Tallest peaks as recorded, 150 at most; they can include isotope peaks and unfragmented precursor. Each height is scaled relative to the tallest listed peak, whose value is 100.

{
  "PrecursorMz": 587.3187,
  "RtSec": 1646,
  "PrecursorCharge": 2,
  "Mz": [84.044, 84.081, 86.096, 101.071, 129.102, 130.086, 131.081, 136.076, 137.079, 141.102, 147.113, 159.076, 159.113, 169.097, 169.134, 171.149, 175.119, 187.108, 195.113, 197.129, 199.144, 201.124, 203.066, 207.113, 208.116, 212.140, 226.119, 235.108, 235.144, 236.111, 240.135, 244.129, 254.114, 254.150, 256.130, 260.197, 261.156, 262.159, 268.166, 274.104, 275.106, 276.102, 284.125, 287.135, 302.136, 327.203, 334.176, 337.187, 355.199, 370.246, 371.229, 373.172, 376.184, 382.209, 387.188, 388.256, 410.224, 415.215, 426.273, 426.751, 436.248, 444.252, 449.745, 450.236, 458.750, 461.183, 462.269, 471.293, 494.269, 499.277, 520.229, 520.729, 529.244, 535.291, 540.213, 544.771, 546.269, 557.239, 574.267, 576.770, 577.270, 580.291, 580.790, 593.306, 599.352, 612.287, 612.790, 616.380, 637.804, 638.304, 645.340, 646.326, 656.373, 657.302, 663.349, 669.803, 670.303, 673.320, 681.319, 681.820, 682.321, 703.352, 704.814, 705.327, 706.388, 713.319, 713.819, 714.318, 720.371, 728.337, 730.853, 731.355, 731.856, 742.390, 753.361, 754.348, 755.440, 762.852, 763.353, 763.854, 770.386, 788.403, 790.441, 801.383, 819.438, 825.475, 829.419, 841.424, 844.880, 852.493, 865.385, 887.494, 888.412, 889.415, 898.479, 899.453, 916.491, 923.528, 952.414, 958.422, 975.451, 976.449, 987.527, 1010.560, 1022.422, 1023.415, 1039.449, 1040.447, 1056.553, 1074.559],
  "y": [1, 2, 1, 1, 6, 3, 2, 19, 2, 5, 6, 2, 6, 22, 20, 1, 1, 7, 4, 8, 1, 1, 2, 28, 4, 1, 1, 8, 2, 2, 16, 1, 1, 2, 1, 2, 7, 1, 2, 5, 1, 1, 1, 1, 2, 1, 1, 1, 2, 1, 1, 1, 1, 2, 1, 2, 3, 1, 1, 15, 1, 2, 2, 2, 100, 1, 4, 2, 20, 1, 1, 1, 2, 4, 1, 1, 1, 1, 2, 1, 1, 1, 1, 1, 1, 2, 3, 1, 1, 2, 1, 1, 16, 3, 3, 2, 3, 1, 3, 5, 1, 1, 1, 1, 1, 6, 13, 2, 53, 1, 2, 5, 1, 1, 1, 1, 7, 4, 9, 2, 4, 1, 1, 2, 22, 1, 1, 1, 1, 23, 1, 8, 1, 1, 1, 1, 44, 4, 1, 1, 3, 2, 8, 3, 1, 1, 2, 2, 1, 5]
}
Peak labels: 84.04 Q-NH3 immonium, 84.08 K-NH3 immonium, 86.10 L/I immonium, 101.07 Q immonium, 129.10 y1-H2O, 130.09 y1-NH3, 131.08 int SA-CO, 147.11 y1, 159.08 int SA, 159.11 a2, 169.10 b2-H2O, 169.13 int PV-CO, 187.11 b2, 197.13 int PV, 240.14 b3-H2O, 254.15 int PVG, 256.13 int SAP, 260.20 y2, 268.17 int APV, 276.10 int QM(+15.99), 327.20 a4, 337.19 b4-H2O, 355.20 b4, 370.25 y3-H2O, 371.23 y3-NH3, 382.21 int PVGQ, 388.26 y3, 410.22 y7 2+, 426.75 y8-CH4SO 2+, 450.24 y8-NH3 2+, 458.75 y8 2+, 461.18 int GQM(+15.99)Q, 462.27 y9-CH4SO 2+, 471.29 y4-CH4SO, 494.27 y9 2+, 529.24 int PVGQM(+15.99), 535.29 y4, 599.35 y5-CH4SO, 646.33 y5-NH3, 656.37 y6-CH4SO, 657.30 int PVGQM(+15.99)Q, 663.35 y5, 720.37 y6, 755.44 y7-CH4SO, 819.44 y7, 852.49 y8-CH4SO, 916.49 y8, 923.53 y9-CH4SO, 987.53 y9, 1010.56 y10-CH4SO, 1056.55 y10-H2O, 1074.56 y10
Shortlist:
#1 VSAPVGQM(+15.99)QLK 0.99
Calculated mass: 1172.6223 Da; Matched intensity: 66%; Bond coverage: 10 of 10; Protein's organism: Pisum sativum; Precursor neutral mass: 1172.623 Da; Order not shown by the fragments: none
Likely interfering peptide: AYVSDALSSGRM(+15.99)EDNK (3+), giving 235.11 b2, 261.16 y2, 334.18 b3, 376.18 y3, 865.39 y7, 952.41 y8, 1039.45 y9

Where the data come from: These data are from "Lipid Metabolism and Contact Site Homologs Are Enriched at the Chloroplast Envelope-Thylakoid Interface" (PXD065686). Source organism: Lathyrus oleraceus. Sample details: material: chloroplast membrane fraction; extract: sucrose gradient membrane fraction, in-gel tryptic digest. The peptides come from proteins digested with trypsin. These spectra were measured on Orbitrap Eclipse.